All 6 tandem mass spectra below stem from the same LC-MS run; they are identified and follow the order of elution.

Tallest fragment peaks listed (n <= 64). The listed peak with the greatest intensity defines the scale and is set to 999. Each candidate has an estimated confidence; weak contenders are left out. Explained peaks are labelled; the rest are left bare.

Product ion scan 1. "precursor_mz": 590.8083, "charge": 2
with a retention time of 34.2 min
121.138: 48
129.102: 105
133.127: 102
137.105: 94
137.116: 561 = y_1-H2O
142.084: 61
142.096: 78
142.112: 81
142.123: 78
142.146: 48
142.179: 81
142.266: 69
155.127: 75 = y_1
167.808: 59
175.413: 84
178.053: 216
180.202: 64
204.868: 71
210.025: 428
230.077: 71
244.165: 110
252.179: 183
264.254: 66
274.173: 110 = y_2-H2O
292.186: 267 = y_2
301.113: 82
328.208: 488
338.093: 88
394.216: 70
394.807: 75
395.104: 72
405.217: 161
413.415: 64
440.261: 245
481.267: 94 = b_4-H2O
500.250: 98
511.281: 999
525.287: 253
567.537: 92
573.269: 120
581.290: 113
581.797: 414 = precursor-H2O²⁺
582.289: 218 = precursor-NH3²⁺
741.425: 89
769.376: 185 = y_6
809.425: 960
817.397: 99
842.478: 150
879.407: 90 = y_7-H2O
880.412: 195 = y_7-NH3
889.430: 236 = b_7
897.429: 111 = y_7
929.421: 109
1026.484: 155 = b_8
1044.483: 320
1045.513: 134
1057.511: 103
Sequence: K[+8.0142]FQSFQDHK[+8.0142]
Match probability: 99%
Intensity explained: 27%
Backbone bonds with an ion: 4 of 8

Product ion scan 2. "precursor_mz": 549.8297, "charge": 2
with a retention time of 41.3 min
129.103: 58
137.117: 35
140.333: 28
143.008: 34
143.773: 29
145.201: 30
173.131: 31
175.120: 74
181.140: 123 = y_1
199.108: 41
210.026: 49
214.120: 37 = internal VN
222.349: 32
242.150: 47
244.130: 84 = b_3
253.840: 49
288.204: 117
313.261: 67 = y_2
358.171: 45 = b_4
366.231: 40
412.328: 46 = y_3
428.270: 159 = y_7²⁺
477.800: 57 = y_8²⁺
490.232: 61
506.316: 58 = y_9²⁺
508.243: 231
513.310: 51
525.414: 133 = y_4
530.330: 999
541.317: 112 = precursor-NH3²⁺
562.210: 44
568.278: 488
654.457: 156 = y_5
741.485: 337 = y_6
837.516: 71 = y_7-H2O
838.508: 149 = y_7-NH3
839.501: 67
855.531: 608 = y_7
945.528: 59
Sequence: SGVNSELVK[+4.0251]R[+6.0201]
Match probability: 99%
Intensity explained: 45%
Backbone bonds with an ion: 9 of 9

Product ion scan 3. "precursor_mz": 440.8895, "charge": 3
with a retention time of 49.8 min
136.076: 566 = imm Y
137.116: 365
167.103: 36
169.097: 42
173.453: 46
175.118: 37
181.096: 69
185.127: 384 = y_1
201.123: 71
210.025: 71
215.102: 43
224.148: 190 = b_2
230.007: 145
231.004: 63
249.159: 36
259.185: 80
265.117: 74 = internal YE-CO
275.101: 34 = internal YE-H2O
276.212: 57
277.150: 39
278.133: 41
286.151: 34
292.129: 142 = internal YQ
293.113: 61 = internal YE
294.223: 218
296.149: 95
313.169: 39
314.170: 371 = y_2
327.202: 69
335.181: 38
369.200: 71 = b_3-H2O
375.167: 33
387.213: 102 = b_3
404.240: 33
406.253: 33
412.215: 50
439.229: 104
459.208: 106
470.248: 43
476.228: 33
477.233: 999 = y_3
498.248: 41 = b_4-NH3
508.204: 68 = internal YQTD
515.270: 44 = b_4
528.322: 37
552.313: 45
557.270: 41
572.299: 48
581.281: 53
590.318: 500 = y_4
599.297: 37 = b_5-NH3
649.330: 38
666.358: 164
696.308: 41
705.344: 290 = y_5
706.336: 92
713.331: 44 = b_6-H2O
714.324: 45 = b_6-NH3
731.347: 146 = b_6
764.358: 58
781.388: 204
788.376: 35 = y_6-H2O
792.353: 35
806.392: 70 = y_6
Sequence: SK[+8.0142]YQTDLYER[+10.0083]
Match probability: 99%
Intensity explained: 59%
Backbone bonds with an ion: 8 of 9

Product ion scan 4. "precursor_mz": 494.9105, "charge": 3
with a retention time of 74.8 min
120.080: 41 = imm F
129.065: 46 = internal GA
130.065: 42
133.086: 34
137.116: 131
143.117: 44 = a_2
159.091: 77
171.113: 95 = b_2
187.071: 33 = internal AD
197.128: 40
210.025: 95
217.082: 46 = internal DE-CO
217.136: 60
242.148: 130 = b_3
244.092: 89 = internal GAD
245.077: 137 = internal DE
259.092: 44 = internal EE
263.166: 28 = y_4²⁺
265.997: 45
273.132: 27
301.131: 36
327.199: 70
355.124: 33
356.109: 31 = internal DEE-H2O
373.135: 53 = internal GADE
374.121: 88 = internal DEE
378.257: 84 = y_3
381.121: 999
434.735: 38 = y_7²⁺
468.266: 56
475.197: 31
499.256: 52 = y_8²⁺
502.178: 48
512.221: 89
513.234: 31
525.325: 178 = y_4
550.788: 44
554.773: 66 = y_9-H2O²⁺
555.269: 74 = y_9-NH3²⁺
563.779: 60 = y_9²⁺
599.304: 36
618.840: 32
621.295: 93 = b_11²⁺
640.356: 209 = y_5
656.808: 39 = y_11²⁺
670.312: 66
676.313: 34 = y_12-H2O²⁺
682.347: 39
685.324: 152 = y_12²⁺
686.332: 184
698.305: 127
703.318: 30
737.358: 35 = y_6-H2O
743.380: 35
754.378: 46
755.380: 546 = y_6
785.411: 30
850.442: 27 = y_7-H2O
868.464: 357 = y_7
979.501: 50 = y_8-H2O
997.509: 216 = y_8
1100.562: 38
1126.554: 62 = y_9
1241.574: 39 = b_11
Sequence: IGADEEIDDFK[+8.0142]GR[+10.0083]
Match probability: 99%
Intensity explained: 56%
Backbone bonds with an ion: 11 of 12

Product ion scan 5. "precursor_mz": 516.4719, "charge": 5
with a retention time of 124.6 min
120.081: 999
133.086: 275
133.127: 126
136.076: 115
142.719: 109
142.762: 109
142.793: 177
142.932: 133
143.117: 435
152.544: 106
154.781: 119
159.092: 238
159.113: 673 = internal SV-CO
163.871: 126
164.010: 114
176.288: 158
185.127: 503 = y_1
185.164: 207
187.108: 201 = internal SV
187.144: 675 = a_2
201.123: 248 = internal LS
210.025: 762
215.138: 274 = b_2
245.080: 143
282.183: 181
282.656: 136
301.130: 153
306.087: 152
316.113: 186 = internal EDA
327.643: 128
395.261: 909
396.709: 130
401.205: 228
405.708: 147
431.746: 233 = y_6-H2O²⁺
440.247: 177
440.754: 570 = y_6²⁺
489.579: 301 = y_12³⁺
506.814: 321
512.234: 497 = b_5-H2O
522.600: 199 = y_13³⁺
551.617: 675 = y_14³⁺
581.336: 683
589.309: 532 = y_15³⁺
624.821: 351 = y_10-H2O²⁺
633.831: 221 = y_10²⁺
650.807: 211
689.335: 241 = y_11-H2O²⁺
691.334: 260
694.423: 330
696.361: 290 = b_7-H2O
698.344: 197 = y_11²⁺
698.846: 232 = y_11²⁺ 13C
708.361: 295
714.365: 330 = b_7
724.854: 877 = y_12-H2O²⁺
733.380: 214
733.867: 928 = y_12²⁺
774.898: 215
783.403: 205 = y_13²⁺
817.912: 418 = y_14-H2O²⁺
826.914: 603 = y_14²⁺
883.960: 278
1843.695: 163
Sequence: TIEDAIAVLSVAEEAADR[+10.0083]HPER[+10.0083]R[+10.0083]
Match probability: 90%
Intensity explained: 52%
Backbone bonds with an ion: 10 of 22

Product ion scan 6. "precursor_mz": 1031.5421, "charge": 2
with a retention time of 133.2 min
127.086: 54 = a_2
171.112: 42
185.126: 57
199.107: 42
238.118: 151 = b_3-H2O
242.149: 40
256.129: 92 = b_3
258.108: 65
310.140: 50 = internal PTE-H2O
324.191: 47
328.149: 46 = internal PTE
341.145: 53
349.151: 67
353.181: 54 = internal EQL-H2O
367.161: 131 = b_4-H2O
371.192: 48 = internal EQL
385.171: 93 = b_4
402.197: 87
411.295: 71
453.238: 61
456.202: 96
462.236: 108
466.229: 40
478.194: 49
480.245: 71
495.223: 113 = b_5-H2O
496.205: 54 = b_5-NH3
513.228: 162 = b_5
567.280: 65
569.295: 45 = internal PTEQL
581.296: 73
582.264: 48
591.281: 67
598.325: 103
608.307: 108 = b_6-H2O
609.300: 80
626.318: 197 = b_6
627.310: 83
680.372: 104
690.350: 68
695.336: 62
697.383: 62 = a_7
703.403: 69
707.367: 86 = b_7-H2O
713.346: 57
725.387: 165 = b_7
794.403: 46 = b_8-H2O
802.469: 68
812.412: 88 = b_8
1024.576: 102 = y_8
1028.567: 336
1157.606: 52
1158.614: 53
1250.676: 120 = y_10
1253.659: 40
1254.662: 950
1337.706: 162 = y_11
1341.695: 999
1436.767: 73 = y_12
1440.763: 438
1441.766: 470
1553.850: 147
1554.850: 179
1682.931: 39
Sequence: GPTEQLVSPEPEVYEILR[+6.0201]
Match probability: 90%
Intensity explained: 29%
Backbone bonds with an ion: 7 of 17

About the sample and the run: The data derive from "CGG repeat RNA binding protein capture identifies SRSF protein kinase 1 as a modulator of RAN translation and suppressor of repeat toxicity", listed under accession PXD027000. Species of origin: Homo sapiens. The study captures proteins bound to CGG repeat RNA inside cells to find regulators of repeat-associated non-AUG (RAN) translation in FXTAS. HEK293T cells were SILAC-labelled, with light cells expressing a PP7-tagged AUG-nLuc control RNA, medium cells a CGG100 repeat RNA and heavy cells a GGGGCC70 repeat RNA. Tagged RNAs were pulled down via FLAG-tagged PP7 coat protein under basal conditions or after thapsigargin-induced stress, in two independent experiments. Experimental condition: strain: HEK293T; material: cells; extract: FLAG pull-down of PP7-tagged RNA. The protein sample was treated with trypsin for digestion. Tandem mass spectra were obtained on Orbitrap Fusion by means of HCD fragmentation.